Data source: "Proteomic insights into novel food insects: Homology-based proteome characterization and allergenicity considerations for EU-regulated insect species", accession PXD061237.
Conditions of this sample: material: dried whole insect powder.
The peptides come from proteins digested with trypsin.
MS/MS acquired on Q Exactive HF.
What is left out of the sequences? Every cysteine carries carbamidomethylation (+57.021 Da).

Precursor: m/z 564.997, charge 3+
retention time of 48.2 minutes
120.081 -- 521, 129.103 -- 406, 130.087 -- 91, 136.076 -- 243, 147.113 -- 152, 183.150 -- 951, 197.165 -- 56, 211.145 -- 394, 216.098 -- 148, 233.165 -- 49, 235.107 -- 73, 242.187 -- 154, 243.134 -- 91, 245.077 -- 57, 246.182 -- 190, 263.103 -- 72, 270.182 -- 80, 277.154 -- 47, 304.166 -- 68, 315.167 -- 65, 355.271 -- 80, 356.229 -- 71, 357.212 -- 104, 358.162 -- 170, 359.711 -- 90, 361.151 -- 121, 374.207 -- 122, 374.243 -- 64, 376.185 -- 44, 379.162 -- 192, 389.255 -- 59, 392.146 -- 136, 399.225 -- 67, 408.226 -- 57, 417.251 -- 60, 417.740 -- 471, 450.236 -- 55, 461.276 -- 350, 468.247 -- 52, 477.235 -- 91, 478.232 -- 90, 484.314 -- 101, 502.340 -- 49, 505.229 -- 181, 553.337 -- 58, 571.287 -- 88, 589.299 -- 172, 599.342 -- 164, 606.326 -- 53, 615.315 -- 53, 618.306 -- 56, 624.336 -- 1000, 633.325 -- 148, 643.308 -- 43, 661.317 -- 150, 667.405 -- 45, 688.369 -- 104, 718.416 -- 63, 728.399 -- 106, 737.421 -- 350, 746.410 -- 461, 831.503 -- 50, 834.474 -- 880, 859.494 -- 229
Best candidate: LKIEDFLPIYSQVK (secure, 99%)
Molecular formula: C81H129N17O22
Monoisotopic mass: 1691.9498 Da
Intensity explained: 87%
Bonds covered: 12 of 13
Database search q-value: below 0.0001
Measured neutral mass: 1691.969 Da
Order not fixed by the main ion series: L1-K2
What each peak is:
624.336	y5
183.150	internal LP-CO
834.474	y7
120.081	F immonium
417.740	y7^2
746.410	b6
129.103	y1-H2O
211.145	internal LP
461.276	y4
737.421	y6
136.076	Y immonium
859.494	b7
379.162	internal YSQ
246.182	y2
505.229	internal IEDF
589.299	internal PIYSQ
358.162	internal IED
599.342	b5
242.187	b2
147.113	y1
216.098	internal SQ
392.146	internal EDF
374.207	internal PIY
361.151	internal YSQ-H2O
728.399	b6-H2O
357.212	y3-NH3
688.369	internal PIYSQV
484.314	b4
243.134	internal IE
130.087	y1-NH3
478.232	internal YSQV
355.271	b3
235.107	internal DF-CO
263.103	internal DF
356.229	y3-H2O
315.167	internal SQV
374.243	y3
718.416	a6
245.077	internal ED
606.326	y5-H2O
831.503	a7
277.154	internal IY
376.185	internal DFL